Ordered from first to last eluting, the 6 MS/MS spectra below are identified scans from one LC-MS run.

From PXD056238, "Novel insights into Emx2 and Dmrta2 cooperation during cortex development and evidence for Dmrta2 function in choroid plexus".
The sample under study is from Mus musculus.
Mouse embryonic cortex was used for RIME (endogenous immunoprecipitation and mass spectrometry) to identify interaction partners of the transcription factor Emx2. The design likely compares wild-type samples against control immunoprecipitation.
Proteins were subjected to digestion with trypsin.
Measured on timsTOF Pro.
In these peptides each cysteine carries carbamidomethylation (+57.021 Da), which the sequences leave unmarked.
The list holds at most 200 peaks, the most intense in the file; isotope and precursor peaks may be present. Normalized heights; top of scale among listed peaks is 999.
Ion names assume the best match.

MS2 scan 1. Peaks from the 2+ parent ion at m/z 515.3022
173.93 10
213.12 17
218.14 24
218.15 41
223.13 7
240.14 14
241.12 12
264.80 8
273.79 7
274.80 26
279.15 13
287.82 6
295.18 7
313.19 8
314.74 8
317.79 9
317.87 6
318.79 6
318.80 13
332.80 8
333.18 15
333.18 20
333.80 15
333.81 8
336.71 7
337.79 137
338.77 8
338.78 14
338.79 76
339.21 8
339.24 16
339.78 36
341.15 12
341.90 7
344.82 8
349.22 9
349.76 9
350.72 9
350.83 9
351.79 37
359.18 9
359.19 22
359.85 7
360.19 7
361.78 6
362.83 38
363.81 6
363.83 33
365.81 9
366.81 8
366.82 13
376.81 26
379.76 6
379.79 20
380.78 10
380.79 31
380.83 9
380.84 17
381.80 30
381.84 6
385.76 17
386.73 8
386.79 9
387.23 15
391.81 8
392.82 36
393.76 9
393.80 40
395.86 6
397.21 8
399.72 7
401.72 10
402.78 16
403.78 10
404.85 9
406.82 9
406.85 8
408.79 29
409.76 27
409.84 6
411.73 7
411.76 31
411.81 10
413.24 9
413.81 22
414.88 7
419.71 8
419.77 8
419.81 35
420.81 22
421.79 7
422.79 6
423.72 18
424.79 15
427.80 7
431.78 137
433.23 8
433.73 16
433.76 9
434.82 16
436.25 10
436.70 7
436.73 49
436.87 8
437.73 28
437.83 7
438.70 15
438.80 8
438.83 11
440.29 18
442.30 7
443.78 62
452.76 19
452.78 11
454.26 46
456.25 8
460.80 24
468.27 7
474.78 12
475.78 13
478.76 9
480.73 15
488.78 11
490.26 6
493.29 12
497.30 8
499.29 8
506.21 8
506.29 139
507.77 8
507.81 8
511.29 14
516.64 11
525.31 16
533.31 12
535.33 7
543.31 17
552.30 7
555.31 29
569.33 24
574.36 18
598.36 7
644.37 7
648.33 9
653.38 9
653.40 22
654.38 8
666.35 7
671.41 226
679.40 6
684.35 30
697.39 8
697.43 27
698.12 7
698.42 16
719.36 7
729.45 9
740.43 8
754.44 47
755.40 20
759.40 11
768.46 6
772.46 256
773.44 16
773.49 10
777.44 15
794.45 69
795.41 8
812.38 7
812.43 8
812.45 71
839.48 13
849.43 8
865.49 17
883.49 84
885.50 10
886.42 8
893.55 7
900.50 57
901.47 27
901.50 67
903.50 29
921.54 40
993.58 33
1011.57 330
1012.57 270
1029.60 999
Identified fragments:
218.15: y2
333.18: y3
574.36: y5
671.41: y6
772.46: y7
386.73: y7^2
901.50: y8
359.19: b3
456.25: b4
569.33: b5
697.43: b6
349.22: b6^2
812.45: b7
883.49: b8
653.40: y6-H2O
754.44: y7-H2O
240.14: b2-H2O
241.12: b2-NH3
552.30: b5-NH3
794.45: b7-H2O
865.49: b8-H2O
433.73: b8-NH3^2
506.29: prec-H2O^2
1029.60: prec
339.24: internal PLK
454.26: internal PLKD
360.19: b3 M+1
698.42: b6 M+1
Ranked matches:
#1 KETPLKDAK (prob. 0.99)

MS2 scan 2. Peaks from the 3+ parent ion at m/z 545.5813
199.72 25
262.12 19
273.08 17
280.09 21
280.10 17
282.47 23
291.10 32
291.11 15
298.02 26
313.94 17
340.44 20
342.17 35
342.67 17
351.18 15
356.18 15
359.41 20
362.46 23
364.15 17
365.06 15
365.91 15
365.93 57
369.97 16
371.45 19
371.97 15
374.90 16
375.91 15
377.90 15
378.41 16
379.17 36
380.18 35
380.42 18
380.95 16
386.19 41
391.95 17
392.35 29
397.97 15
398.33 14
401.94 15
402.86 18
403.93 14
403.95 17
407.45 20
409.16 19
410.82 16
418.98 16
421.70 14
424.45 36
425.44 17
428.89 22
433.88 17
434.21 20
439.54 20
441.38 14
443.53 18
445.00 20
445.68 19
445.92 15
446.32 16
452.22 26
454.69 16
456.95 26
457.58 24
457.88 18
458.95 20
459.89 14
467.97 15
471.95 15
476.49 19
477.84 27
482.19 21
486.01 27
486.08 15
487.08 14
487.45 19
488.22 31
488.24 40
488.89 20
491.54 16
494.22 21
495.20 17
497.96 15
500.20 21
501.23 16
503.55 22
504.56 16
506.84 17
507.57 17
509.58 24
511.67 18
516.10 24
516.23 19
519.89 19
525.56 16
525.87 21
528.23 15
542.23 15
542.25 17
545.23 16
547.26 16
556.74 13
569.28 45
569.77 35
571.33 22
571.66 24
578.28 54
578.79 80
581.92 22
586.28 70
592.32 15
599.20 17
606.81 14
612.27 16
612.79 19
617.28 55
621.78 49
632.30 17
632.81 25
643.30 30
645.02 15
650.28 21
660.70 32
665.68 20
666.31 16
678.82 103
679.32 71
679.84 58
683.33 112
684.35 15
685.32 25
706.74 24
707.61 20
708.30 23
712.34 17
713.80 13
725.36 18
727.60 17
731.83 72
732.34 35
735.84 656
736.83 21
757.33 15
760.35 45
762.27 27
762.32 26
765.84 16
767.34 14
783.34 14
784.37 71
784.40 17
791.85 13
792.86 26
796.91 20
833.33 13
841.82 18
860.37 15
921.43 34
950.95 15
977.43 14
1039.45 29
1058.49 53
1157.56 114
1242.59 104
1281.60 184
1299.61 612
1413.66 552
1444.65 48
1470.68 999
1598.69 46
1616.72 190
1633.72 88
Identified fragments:
586.28: y5
683.33: y6
342.17: y6^2
784.37: y7
921.43: y8
1058.49: y9
578.28: y10^2
1242.59: y11
621.78: y11^2
1299.61: y12
731.83: y13^2
488.22: y13^3
760.35: y14^2
666.31: y6-NH3
767.34: y7-NH3
452.22: y8-H2O^2
569.28: y10-H2O^2
612.79: y11-H2O^2
1281.60: y12-H2O
1444.65: y13-H2O
833.33: b8-H2O
516.23: b10-H2O^2
379.17: internal GSPH
342.67: y6^2 M+1
569.77: y10-H2O^2 M+1
Ranked matches:
#1 DGYGSPHHTPPCGPR (prob. 0.90)

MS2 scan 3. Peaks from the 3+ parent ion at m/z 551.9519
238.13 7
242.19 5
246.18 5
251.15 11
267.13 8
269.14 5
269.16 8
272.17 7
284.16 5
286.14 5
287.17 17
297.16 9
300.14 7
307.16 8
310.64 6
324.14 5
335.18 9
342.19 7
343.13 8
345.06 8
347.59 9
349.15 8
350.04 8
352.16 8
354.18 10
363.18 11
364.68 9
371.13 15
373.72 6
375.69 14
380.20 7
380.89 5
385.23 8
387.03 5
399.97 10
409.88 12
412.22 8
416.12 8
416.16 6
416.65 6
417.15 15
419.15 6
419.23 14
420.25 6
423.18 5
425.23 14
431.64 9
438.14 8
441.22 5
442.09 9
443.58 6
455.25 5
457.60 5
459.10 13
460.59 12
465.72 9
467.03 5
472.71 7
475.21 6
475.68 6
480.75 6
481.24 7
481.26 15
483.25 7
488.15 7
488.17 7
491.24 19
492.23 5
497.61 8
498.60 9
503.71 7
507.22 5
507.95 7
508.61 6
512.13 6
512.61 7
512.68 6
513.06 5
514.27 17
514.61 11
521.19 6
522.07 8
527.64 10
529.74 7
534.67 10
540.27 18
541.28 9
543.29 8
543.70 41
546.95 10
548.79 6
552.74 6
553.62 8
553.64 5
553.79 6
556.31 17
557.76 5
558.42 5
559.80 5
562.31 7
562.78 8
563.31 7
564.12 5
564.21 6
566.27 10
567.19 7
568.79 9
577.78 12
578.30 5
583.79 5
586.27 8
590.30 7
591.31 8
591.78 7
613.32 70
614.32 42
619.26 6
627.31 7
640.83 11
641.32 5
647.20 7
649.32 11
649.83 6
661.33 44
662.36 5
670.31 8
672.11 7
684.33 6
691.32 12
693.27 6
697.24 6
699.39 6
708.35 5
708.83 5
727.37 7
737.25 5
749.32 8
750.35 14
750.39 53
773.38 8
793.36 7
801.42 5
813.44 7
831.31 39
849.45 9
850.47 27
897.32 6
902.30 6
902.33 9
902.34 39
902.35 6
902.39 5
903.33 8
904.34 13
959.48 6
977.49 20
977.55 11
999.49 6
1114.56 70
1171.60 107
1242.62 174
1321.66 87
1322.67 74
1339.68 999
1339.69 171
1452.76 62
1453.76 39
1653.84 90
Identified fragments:
556.31: y4
613.32: y5
307.16: y5^2
750.39: y6
375.69: y6^2
849.45: y7
425.23: y7^2
1114.56: y9
1171.60: y10
1242.62: y11
1339.68: y12
1452.76: y13
412.22: b5
483.25: b6
540.27: b7
480.75: y8-NH3^2
577.78: y10-NH3^2
297.16: b4-H2O
1653.84: prec
363.18: internal PAGH
491.24: internal PAGHQ
590.30: internal PAGHQV
614.32: y5 M+1
1453.76: y13 M+1
Ranked matches:
#1 GGSLPAGHQVHGHMLR (prob. 0.99)

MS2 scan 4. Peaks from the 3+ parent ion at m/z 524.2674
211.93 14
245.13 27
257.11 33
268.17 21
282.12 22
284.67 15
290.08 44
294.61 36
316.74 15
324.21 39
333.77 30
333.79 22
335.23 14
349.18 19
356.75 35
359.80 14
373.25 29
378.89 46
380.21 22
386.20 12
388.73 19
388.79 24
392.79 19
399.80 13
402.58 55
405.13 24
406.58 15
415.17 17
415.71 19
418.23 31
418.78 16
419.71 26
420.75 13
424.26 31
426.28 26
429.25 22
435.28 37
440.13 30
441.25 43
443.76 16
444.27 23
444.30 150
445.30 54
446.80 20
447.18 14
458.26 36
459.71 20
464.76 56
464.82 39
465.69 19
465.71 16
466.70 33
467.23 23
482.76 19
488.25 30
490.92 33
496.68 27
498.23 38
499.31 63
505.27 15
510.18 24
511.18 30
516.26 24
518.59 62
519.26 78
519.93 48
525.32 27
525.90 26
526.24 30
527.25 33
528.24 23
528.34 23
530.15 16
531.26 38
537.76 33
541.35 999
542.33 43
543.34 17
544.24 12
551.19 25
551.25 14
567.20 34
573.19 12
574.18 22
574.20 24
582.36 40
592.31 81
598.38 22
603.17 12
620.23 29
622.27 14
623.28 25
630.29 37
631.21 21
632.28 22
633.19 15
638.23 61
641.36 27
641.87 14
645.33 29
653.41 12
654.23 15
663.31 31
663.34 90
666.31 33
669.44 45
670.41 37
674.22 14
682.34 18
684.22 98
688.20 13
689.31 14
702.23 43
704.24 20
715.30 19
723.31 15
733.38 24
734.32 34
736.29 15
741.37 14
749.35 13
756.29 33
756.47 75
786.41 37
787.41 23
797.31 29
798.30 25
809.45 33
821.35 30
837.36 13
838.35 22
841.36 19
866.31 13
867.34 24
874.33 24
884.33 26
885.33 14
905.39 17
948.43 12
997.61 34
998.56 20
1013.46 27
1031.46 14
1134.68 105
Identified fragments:
373.25: y3
444.30: y4
541.35: y5
669.44: y6
335.23: y6^2
756.47: y7
435.28: y8^2
997.61: y10
499.31: y10^2
1134.68: y11
641.36: y12^2
290.08: b2
574.18: b4
631.21: b5
702.23: b6
426.28: y8-H2O^2
567.20: b5-CH4SO
684.22: b6-H2O
797.31: b7-H2O
838.35: b8-CH4SO
884.33: b8-H2O
518.59: prec-NH3^3
268.17: internal PAV
445.30: y4 M+1
885.33: b8-H2O M+1
Ranked matches:
#1 ECM[Oxidation]HGALSKPAVVR (prob. 0.99)

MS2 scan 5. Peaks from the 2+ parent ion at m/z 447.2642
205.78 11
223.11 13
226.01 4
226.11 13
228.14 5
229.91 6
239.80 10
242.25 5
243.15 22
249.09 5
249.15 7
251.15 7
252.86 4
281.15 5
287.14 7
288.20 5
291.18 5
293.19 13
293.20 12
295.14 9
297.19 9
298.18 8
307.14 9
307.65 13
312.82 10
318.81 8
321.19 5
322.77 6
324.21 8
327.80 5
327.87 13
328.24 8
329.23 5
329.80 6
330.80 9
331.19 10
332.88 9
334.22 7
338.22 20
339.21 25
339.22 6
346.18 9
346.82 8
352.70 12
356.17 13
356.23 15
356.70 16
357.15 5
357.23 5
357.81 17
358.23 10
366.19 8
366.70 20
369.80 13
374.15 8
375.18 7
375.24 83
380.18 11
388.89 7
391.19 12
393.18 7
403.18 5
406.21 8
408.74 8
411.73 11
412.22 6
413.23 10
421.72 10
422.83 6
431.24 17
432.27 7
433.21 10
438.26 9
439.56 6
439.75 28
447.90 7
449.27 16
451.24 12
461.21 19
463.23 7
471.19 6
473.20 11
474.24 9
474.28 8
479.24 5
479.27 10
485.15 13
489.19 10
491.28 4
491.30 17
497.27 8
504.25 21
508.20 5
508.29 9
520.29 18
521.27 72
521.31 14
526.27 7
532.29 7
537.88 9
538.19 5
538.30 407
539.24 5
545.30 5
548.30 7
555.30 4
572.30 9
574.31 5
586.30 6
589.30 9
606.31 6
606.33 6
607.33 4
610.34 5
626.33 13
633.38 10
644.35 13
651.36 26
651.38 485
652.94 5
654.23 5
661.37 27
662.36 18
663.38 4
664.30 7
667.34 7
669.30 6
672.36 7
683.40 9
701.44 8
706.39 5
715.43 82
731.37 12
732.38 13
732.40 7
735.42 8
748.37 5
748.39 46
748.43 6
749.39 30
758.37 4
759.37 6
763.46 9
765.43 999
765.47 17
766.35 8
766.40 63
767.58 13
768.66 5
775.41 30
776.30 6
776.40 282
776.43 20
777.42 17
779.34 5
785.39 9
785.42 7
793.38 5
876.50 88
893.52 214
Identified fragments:
288.20: y2
375.24: y3
538.30: y4
651.38: y5
765.43: y6
356.23: b3
606.33: b5
520.29: y4-H2O
521.27: y4-NH3
633.38: y5-H2O
748.39: y6-NH3
338.22: b3-H2O
339.21: b3-NH3
251.15: b4-H2O^2
589.30: b5-NH3
328.24: a3
438.26: prec-H2O^2
893.52: prec
228.14: internal NI
339.22: b3-H2O M+1
357.23: b3 M+1
607.33: b5 M+1
Ranked matches:
#1 KNIYSIR (prob. 0.98)

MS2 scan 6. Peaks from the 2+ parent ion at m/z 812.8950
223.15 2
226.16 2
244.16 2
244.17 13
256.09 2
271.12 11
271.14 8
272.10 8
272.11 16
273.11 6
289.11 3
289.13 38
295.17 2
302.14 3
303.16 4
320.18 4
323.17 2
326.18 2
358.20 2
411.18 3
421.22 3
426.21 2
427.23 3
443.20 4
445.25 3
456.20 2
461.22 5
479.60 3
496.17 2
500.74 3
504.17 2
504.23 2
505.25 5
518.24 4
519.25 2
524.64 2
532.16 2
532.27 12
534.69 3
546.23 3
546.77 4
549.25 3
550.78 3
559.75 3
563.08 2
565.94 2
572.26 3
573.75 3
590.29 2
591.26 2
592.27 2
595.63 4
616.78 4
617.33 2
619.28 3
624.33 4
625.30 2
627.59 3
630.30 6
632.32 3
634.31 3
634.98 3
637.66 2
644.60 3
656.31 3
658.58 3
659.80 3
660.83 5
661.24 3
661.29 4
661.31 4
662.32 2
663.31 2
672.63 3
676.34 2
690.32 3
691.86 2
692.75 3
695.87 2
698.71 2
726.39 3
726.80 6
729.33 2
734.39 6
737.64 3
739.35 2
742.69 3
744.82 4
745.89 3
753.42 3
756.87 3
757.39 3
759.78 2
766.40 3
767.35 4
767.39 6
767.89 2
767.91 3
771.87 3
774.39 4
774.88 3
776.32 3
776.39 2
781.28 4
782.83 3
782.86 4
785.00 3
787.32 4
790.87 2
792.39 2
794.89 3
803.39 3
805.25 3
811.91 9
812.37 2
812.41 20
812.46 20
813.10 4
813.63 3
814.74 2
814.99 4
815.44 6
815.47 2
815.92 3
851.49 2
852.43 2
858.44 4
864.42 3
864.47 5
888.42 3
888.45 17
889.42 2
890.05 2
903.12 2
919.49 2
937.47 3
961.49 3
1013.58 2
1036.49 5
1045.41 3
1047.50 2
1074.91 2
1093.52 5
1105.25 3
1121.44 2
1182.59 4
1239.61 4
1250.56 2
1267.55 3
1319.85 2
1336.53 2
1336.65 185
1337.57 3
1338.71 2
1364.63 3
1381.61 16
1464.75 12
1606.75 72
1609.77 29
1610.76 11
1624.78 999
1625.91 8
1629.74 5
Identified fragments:
244.17: y2
445.25: y4
532.27: y5
661.31: y6
774.39: y7
888.45: y8
1182.59: y10
1239.61: y11
1336.65: y12
1464.75: y13
289.13: b2
443.20: b4
1093.52: b9
1267.55: b11
1381.61: b12
226.16: y2-H2O
427.23: y4-H2O
757.39: y7-NH3
271.12: b2-H2O
272.11: b2-NH3
572.26: b5-H2O
1250.56: b11-NH3
625.30: b11-H2O^2
358.20: a3
1624.78: prec
289.11: internal SSN
676.34: internal PGFFNL
662.32: y6 M+1
Ranked matches:
#1 CKPGFFNLESSNPK (prob. 0.90)